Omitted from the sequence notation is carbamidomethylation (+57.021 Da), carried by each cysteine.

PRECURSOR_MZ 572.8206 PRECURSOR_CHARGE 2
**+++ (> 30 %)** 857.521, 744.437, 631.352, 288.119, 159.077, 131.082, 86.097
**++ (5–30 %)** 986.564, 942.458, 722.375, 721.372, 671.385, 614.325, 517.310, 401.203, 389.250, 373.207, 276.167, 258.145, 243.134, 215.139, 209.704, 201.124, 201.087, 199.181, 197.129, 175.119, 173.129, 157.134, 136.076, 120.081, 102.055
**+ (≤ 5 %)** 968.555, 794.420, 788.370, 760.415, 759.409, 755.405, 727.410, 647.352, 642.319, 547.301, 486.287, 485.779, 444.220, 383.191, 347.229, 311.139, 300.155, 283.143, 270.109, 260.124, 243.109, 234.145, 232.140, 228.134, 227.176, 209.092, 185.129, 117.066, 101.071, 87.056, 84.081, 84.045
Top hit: SAEIINQLTR
Certainty: 99%
Formula: C48H85N15O17
Error: +1.6 ppm
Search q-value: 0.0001
Protein match: Sll1188 protein (sll1188, P72845)
Residues: 154-163
Neutral mass: 1143.627 Da
Annotation:
- 84.045: E-18 immonium
- 86.097: L/I immonium
- 87.056: N immonium
- 101.071: Q immonium
- 102.055: E immonium
- 131.082: a_2
- 159.077: b_2
- 175.119: y_1
- 197.129: int LT-18
- 199.181: int II-28
- 201.087: int AE
- 215.139: int LT
- 227.176: int II
- 228.134: int IN
- 243.109: int NQ
- 243.134: int EI
- 260.124: a_3
- 270.109: b_3-18
- 276.167: y_2
- 288.119: b_3
- 373.207: a_4
- 383.191: b_4-18
- 389.250: y_3
- 401.203: b_4
- 517.310: y_4
- 614.325: y_5-17
- 631.352: y_5
- 727.410: y_6-17
- 744.437: y_6
- 857.521: y_7
- 968.555: y_8-18
- 986.564: y_8

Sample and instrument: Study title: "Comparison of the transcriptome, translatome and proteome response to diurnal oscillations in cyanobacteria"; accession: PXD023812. The sample derives from Synechocystis sp. PCC 6803 substr. GT-I. Sample conditions: strain: PCC 6803 substrain GT-I; material: cells; medium: BG-11; setting: turbidostat photobioreactor, artificial day-night light regime, 7% CO2. Digestion protease: trypsin. Spectra were acquired by HCD fragmentation; the instrument was Q Exactive HF.